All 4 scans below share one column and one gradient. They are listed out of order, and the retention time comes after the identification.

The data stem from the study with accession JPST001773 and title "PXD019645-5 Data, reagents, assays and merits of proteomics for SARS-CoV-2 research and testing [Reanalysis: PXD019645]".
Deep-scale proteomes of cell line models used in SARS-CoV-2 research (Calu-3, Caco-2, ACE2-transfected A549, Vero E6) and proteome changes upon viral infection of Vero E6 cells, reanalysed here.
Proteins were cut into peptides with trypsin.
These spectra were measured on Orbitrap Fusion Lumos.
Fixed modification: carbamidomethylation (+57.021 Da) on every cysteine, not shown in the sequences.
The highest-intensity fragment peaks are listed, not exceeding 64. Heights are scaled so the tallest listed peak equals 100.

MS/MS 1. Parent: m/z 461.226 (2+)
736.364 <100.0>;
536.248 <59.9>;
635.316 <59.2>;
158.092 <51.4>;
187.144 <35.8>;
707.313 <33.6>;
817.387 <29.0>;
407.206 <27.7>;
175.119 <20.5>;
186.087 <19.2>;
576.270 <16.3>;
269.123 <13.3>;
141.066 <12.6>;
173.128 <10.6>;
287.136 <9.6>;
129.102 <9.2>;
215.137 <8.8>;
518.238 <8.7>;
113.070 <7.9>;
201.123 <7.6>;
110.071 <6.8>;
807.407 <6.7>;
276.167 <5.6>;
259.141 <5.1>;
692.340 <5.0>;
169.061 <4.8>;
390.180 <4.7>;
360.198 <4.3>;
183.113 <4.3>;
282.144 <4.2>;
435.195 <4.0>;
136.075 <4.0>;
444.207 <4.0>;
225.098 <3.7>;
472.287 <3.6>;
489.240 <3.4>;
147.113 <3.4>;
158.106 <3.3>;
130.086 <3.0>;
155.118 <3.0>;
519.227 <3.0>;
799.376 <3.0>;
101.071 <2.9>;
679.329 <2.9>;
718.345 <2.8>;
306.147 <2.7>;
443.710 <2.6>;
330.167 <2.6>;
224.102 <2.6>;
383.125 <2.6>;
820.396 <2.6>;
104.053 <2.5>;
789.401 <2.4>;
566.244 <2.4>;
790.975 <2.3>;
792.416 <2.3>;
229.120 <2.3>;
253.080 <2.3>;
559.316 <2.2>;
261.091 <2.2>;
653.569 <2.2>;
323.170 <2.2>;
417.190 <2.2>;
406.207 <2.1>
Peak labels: immonium M 104.053, a2 158.092, b2-NH3 169.061, internal-TV-CO 173.128, y1 175.119, internal-TV-H2O 183.113, b2 186.087, internal-TV 201.123, internal-VE 229.120, a3 259.141, internal-EM 261.091, b3-H2O 269.123, y2 276.167, b3 287.136, internal-TVE 330.167, y3-NH3 390.180, y3 407.206, y4-H2O 518.238, y4-NH3 519.227, y4 536.248, y5 635.316, y6 736.364, y7-H2O 789.401, y7 807.407
First choice: NATVEMTR, probability 99%
tR = 4.5 min

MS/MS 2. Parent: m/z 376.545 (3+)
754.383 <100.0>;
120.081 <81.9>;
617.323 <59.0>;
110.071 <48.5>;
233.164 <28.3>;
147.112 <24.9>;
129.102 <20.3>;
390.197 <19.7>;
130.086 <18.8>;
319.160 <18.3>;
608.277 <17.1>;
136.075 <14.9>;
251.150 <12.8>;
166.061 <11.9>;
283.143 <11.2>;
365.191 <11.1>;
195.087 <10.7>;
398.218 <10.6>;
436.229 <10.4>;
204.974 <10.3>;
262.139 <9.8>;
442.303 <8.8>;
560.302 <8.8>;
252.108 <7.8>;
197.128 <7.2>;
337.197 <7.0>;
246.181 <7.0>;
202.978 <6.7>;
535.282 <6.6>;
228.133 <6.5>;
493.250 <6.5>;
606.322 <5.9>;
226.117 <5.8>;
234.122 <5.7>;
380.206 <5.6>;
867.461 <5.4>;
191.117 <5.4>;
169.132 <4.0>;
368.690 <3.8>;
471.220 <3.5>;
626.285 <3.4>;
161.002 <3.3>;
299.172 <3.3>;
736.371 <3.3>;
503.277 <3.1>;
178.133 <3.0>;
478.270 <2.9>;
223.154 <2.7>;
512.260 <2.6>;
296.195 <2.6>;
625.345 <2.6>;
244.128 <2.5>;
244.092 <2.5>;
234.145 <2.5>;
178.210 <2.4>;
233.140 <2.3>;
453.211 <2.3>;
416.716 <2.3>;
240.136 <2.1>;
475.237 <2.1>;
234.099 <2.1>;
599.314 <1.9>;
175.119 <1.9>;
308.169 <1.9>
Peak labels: immonium H 110.071, immonium F 120.081, y1-H2O 129.102, y1-NH3 130.086, y1 147.112, internal-HG 195.087, internal-IH-CO 223.154, internal-GGL 228.133, a2 233.164, internal-AGD 244.092, y2-H2O 244.128, internal-IH 251.150, internal-HGG 252.108, y2 262.139, internal-GGLA 299.172, internal-IHG 308.169, y3 319.160, internal-IHGG 365.191, y8-H2O 2+ 368.690, y4 390.197, internal-FIH 398.218, y5 503.277, y6 560.302, y7-H2O 599.314, y7 617.323, b6 625.345, y8-H2O 736.371, y8 754.383, y9 867.461
First choice: LFIHGGLAGDK, probability 99%
tR = 7.4 min

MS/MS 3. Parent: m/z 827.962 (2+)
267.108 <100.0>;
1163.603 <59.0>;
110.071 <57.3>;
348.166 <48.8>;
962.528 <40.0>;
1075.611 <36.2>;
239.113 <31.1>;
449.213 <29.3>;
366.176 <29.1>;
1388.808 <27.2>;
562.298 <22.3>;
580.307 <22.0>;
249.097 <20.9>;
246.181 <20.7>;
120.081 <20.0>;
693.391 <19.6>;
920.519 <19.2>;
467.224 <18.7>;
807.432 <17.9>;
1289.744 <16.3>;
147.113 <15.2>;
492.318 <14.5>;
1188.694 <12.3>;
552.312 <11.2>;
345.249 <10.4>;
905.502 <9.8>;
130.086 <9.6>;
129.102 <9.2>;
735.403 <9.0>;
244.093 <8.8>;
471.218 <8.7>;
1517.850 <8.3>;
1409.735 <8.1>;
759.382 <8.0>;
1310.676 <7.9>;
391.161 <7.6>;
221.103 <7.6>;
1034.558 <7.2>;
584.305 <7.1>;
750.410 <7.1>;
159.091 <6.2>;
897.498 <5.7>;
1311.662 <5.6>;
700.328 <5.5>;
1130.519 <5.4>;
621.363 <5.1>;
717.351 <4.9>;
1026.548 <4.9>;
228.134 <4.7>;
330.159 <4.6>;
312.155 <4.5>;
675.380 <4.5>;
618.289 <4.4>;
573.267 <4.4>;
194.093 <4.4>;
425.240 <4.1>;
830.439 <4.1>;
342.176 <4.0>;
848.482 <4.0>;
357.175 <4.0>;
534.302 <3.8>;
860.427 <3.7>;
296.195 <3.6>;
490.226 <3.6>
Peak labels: immonium H 110.071, immonium F 120.081, y1-H2O 129.102, y1-NH3 130.086, y1 147.113, internal-LN 228.134, a2 239.113, internal-NE 244.093, y2 246.181, b2-H2O 249.097, b2 267.108, internal-GGLN 342.176, y3 345.249, b3-H2O 348.166, internal-LNE 357.175, b3 366.176, internal-NEF 391.161, b4-H2O 449.213, b4 467.224, internal-NEFV 490.226, y4 492.318, a5 552.312, b5-H2O 562.298, b5 580.307, y5 621.363, b6-H2O 675.380, b6 693.391, y6 735.403, b7 750.410, b8 807.432, y7 848.482, y8 905.502, b9 920.519, y9 962.528, b10 1034.558, y10 1075.611, b11 1163.603, y11 1188.694, y12 1289.744, b12 1310.676, y13 1388.808, b13 1409.735, y14 1517.850
First choice: HEVTILGGLNEFVVK, probability 99%
tR = 13.2 min

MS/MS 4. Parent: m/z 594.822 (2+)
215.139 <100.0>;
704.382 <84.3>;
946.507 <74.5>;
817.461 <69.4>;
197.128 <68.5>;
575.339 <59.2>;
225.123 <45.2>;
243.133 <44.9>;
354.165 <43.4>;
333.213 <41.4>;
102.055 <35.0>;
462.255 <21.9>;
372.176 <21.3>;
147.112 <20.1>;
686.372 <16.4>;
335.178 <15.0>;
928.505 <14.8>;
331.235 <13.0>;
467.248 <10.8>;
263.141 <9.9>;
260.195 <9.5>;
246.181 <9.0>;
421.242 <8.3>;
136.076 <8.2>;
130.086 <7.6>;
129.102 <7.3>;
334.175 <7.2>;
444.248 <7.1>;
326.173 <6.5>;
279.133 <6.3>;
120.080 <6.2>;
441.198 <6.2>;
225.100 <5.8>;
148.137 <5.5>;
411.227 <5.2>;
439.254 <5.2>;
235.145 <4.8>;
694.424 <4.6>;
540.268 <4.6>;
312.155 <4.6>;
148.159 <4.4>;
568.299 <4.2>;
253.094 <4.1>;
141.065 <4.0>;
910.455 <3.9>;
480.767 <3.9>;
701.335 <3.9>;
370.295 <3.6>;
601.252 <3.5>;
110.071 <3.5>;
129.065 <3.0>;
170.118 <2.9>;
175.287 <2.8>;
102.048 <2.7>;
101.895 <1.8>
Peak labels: a1 102.055, y1-H2O 129.102, y1-NH3 130.086, y1 147.112, a2 215.139, b2-H2O 225.123, b2 243.133, y2 246.181, y3 333.213, b3-H2O 354.165, b3 372.176, y4-H2O 444.248, y4 462.255, b4-H2O 467.248, y5 575.339, y6-H2O 686.372, y6 704.382, y7 817.461, y8-H2O 928.505, y8 946.507
First choice: ELELELESVK, probability 99%
tR = 11.4 min